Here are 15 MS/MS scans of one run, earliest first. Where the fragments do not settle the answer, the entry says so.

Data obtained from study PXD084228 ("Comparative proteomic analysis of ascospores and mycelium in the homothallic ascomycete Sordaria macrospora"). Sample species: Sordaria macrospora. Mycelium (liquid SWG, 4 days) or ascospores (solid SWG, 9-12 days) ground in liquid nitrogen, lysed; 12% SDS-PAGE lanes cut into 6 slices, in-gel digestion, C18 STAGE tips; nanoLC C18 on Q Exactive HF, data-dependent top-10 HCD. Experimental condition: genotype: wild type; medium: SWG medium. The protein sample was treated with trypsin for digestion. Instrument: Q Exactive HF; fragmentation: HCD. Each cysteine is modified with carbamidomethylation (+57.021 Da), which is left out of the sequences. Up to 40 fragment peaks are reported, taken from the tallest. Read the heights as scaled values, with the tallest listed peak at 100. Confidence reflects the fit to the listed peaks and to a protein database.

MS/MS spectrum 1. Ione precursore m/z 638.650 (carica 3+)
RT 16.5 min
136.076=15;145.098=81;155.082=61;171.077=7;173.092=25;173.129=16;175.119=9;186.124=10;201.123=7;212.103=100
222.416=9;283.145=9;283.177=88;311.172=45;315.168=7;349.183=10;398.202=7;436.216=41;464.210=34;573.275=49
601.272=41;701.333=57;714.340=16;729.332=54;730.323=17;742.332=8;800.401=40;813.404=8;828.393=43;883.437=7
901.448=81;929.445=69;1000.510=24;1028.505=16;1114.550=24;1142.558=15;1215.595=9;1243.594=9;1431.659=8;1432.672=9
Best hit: TAPGGVS(fo)TTNVTVQHSSSR 25% or TAPGGVSTTNVTVQHS(fo)SSR 20% or TAPGGVSTTNVT(fo)VQHSSSR 15% or TAPGGVSTT(fo)NVTVQHSSSR 10% or none of these 30%
Assigned peaks (first sequence): [(145.10, "a2"), (155.08, "b2-H2O"), (173.09, "b2"), (173.13, "VT-CO internal"), (175.12, "y1"), (201.12, "VT internal"), (212.10, "PGG internal"), (311.17, "PGGV internal"), (315.17, "TNV internal"), (349.18, "y3"), (436.22, "y4"), (573.28, "y5"), (701.33, "y6"), (800.40, "y7"), (883.44, "y8-H2O"), (901.45, "y8"), (1000.51, "y9"), (1114.55, "b12")]

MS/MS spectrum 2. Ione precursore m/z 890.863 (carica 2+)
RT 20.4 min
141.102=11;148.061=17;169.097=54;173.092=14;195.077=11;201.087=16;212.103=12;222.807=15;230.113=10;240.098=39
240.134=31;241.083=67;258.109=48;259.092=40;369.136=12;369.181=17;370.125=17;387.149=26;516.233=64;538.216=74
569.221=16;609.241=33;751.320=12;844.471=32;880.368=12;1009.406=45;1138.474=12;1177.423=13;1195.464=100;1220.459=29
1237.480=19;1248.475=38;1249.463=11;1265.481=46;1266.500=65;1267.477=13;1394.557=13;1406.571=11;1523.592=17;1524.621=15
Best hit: QEEQAGEEEAAAPAAEE with a sodium ion in place of a proton (+21.982 Da); the site is not settled 90%
Assigned peaks: [(141.10, "AP-CO internal"), (148.06, "y1"), (169.10, "AP internal"), (173.09, "EA-CO internal"), (201.09, "EA internal"), (230.11, "a2"), (240.10, "b2-H2O"), (240.13, "AAP internal"), (241.08, "b2-NH3"), (258.11, "b2"), (259.09, "EE internal"), (369.14, "b3-H2O"), (370.13, "y3"), (387.15, "b3"), (538.22, "y5"), (569.22, "b5-NH3"), (609.24, "y6"), (751.32, "y8"), (880.37, "y9"), (1009.41, "y10"), (1138.47, "y11"), (1195.46, "y12"), (1248.48, "y13-H2O"), (1266.50, "y13"), (1394.56, "y14"), (1523.59, "y15")]

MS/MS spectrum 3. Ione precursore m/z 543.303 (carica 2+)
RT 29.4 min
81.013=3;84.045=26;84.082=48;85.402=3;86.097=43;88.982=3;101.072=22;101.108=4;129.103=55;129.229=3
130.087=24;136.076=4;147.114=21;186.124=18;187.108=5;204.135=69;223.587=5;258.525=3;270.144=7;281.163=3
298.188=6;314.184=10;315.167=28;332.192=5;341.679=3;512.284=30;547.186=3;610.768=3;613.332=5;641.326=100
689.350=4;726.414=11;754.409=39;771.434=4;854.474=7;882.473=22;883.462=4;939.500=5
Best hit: (fo)-LRVDEIQGK 85% or none of these 15%
Assigned peaks: [(84.05, "immonium E-H2O"), (84.08, "immonium K-NH3"), (86.10, "immonium L/I"), (101.07, "immonium Q"), (101.11, "immonium K"), (129.10, "y1-H2O"), (130.09, "y1-NH3"), (147.11, "y1"), (186.12, "y2-H2O"), (187.11, "y2-NH3"), (204.14, "y2"), (281.16, "b2-NH3"), (298.19, "b2"), (314.18, "y3-H2O"), (315.17, "y3-NH3"), (332.19, "y3"), (512.28, "b4"), (613.33, "a5"), (641.33, "b5"), (689.35, "y6"), (726.41, "a6"), (754.41, "b6"), (854.47, "a7"), (882.47, "b7"), (939.50, "b8")]

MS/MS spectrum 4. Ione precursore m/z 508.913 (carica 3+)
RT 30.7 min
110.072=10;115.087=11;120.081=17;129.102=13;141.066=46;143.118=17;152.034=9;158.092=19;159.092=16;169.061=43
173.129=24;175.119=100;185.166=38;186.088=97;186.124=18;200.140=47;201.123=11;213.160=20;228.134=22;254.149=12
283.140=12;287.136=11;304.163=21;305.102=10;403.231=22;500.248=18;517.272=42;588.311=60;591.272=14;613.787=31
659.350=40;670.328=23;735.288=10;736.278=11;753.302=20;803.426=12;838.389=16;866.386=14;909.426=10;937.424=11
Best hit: ANLSEESLAANVER plus a sodium ion in place of a proton (+21.982 Da), site not determined 90%
Assigned peaks: [(158.09, "a2"), (169.06, "b2-NH3"), (173.13, "LS-CO internal"), (175.12, "y1"), (186.09, "b2"), (200.14, "NL-CO internal"), (201.12, "LS internal"), (228.13, "NL internal"), (287.14, "y2-NH3"), (304.16, "y2"), (403.23, "y3"), (500.25, "y4-NH3"), (517.27, "y4"), (588.31, "y5"), (613.79, "y11²⁺"), (659.35, "y6"), (670.33, "y12²⁺"), (735.29, "b7-H2O"), (736.28, "b7-NH3"), (753.30, "b7"), (838.39, "a8"), (866.39, "b8"), (909.43, "a9"), (937.42, "b9")]

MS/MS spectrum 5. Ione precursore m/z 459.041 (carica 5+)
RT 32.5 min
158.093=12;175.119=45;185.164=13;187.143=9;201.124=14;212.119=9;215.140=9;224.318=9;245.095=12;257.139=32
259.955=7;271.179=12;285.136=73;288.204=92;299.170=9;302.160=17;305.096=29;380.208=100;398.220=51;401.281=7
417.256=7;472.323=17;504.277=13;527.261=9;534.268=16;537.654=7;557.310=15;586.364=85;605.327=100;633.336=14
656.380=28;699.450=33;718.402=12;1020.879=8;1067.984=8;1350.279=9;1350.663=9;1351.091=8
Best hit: HFIEGGDLGNREEHINALIR as its M+1 isotope 85% or none of these 15%
Assigned peaks: [(158.09, "y1-NH3"), (175.12, "y1"), (257.14, "a2"), (271.18, "y2-NH3"), (285.14, "b2"), (288.20, "y2"), (299.17, "INA internal"), (380.21, "b3-H2O"), (398.22, "b3"), (401.28, "y3"), (472.32, "y4"), (527.26, "b4"), (586.36, "y5"), (699.45, "y6")]

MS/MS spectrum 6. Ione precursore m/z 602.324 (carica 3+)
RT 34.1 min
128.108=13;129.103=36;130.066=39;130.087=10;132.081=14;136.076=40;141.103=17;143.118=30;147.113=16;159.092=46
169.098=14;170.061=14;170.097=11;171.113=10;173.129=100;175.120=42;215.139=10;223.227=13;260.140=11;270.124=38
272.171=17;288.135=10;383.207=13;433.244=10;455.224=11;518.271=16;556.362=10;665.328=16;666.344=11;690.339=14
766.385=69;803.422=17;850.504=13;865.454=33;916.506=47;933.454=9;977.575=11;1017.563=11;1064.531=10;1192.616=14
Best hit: AAQTLPASGAAVTFNTQR as its M+1 isotope 90%
Assigned peaks: [(175.12, "y1"), (455.22, "PASGAA internal"), (518.27, "y4"), (665.33, "y5"), (766.39, "y6"), (865.45, "y7"), (1064.53, "y10")]

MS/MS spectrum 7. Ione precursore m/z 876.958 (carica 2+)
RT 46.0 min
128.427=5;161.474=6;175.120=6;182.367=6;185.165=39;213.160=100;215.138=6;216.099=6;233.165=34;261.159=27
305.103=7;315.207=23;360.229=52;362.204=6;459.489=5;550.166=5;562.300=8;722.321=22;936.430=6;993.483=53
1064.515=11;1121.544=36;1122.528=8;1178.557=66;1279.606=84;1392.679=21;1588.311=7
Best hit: VLFITGGAGTICSAQTR as its M+1 isotope 99%
Assigned peaks: [(175.12, "y1"), (185.17, "a2"), (213.16, "b2"), (215.14, "IT internal"), (216.10, "TGG internal"), (233.17, "LF-CO internal"), (261.16, "LF internal"), (360.23, "b3"), (562.30, "y5"), (722.32, "y6"), (993.48, "y9"), (1064.52, "y10"), (1121.54, "y11"), (1178.56, "y12"), (1279.61, "y13"), (1392.68, "y14")]

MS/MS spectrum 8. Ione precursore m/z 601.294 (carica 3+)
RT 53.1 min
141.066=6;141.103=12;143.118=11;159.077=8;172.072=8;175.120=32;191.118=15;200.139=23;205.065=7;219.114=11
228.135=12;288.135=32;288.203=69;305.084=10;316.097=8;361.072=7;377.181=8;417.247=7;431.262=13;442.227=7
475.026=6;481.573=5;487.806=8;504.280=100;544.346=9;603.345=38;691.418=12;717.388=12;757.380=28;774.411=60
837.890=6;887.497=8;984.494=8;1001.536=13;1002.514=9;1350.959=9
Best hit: GTFAFEM(ox)GGLGNVSEIR as its M+1 isotope 99%
Assigned peaks: [(141.07, "b2-H2O"), (159.08, "b2"), (172.07, "GN internal"), (175.12, "y1"), (191.12, "FA-CO internal"), (205.07, "M(ox)G internal"), (219.11, "FA internal"), (228.14, "GGL internal"), (288.14, "b3-H2O"), (288.20, "y2"), (377.18, "b4"), (417.25, "y3"), (504.28, "y4"), (603.35, "y5"), (717.39, "y6"), (757.38, "y7-NH3"), (774.41, "y7"), (887.50, "y8"), (1001.54, "y10")]

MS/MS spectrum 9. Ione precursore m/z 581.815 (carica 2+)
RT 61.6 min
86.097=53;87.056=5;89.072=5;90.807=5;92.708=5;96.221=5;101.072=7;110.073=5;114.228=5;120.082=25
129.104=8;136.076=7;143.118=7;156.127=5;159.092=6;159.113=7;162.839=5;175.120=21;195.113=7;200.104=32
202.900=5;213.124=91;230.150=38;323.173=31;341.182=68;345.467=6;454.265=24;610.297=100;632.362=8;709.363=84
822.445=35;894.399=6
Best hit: (fo)-IAQLVGQSYR 85% or none of these 15%
Assigned peaks: [(86.10, "immonium L/I"), (101.07, "immonium Q"), (136.08, "immonium Y"), (175.12, "y1"), (195.11, "b2-H2O"), (200.10, "AQ internal"), (213.12, "b2"), (323.17, "b3-H2O"), (341.18, "b3"), (454.27, "b4"), (610.30, "y5"), (709.36, "y6"), (822.45, "y7")]

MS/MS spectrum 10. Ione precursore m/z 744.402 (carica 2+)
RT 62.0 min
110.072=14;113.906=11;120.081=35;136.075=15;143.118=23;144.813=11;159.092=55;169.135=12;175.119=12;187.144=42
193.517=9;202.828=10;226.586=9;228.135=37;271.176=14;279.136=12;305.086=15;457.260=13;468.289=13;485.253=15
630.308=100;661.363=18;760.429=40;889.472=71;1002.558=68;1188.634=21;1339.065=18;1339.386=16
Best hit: GLGAWLEVNTSALR as its M+1 isotope 99%
Assigned peaks: [(143.12, "a2"), (159.09, "immonium W"), (175.12, "y1"), (228.14, "b3"), (271.18, "y2-NH3"), (485.25, "b5"), (661.36, "y6"), (760.43, "y7"), (889.47, "y8"), (1002.56, "y9"), (1188.63, "y10")]

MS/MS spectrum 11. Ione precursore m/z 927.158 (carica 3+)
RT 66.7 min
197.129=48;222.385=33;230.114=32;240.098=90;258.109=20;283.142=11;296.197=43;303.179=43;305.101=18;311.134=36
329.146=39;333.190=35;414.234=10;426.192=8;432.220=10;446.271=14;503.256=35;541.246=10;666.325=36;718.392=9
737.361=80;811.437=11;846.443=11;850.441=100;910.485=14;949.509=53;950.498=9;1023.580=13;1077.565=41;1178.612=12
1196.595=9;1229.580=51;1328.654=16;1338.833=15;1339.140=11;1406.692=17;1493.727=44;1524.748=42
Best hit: AITGASNPVVLYVSGGNTQVIAYAEQR as its M+1 isotope 99%
Assigned peaks: [(197.13, "PV internal"), (230.11, "TQ internal"), (240.10, "EQ-H2O internal"), (258.11, "EQ internal"), (296.20, "PVV internal"), (303.18, "y2"), (311.13, "AEQ-H2O internal"), (329.15, "AEQ internal"), (414.23, "b5"), (432.22, "y3"), (503.26, "y4"), (666.33, "y5"), (737.36, "y6"), (811.44, "b9"), (850.44, "y7"), (910.49, "b10"), (949.51, "y8"), (1023.58, "b11"), (1077.57, "y9"), (1178.61, "y10"), (1406.69, "y13"), (1493.73, "y14")]

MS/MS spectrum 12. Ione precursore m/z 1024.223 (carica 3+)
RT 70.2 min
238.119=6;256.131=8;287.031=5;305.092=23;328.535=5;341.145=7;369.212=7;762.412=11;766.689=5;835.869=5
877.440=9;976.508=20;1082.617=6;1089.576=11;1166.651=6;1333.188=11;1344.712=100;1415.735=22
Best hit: VSANLKDQLLTIEGTAAPSAIVDTIQSTGR as its M+1 isotope 60% or none of these 40%
Assigned peaks: [(238.12, "APS-H2O internal"), (256.13, "APS internal"), (369.21, "PSAI internal"), (762.41, "y7"), (877.44, "y8"), (976.51, "y9"), (1082.62, "b10"), (1089.58, "y10"), (1166.65, "b11-NH3"), (1344.71, "y13"), (1415.74, "y14")]

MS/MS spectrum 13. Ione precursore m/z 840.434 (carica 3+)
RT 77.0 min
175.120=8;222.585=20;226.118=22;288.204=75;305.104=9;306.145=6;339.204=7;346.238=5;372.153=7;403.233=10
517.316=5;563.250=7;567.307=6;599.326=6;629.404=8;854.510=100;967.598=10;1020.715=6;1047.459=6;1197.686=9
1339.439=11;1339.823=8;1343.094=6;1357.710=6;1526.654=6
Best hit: AAYEQLNEQLCTELPQLIDLR as its M+2 isotope 98%
Assigned peaks: [(175.12, "y1"), (226.12, "PQ internal"), (288.20, "y2"), (306.15, "b3"), (339.20, "LPQ internal"), (372.15, "NEQ internal"), (403.23, "y3"), (563.25, "b5"), (629.40, "y5"), (854.51, "y7"), (967.60, "y8"), (1197.69, "y10"), (1357.71, "y11")]

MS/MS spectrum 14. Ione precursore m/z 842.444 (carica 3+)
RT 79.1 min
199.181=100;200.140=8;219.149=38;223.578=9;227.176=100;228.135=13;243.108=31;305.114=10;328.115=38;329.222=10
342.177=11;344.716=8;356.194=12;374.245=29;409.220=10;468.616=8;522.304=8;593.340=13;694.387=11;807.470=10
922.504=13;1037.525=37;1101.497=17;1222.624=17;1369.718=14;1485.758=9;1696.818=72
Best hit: ILFVQNLPDDFGKDDLTAIFSR as its M+1 isotope 95%
Assigned peaks: [(199.18, "a2"), (200.14, "VQ-CO internal"), (227.18, "b2"), (228.14, "VQ internal"), (243.11, "QN internal"), (328.12, "PDD internal"), (342.18, "VQN internal"), (356.19, "QNL internal"), (374.25, "b3"), (409.22, "y3"), (522.30, "y4"), (593.34, "y5"), (694.39, "y6"), (807.47, "y7"), (922.50, "y8"), (1037.53, "y9"), (1369.72, "y12"), (1696.82, "y15")]

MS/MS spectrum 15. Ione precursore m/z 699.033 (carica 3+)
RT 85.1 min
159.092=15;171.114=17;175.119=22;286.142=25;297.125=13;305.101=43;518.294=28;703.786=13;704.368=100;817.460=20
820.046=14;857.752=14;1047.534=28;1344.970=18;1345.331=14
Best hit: GLDYLESLGVTELWTLER as its M+1 isotope 90%
Assigned peaks: [(159.09, "immonium W"), (171.11, "b2"), (175.12, "y1"), (286.14, "b3"), (518.29, "y4"), (704.37, "y5"), (817.46, "y6"), (1047.53, "b10")]